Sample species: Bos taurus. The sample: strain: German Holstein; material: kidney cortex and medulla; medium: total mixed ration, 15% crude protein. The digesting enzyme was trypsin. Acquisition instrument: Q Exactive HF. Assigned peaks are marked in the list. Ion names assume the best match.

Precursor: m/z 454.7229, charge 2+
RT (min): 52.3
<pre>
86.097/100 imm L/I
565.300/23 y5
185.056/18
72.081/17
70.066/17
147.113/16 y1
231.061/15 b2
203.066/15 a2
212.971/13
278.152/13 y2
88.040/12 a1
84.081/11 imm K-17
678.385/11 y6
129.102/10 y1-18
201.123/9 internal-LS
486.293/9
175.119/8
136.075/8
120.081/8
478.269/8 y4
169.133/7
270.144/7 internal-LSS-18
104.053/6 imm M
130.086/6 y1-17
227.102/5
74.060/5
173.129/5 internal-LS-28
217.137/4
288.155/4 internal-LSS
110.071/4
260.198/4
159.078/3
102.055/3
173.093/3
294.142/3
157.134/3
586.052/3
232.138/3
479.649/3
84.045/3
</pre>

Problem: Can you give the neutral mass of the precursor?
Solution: It is 907.431 Da, since (m/z − 1.00728) × 2 gives that value.

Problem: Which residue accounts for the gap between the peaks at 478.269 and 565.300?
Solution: That is a gap of 87.031, so it matches serine (S) (residue mass 87.032).

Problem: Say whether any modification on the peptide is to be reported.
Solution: No, none.

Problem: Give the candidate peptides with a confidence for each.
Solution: DDLSSIMK
Match probability: 0.99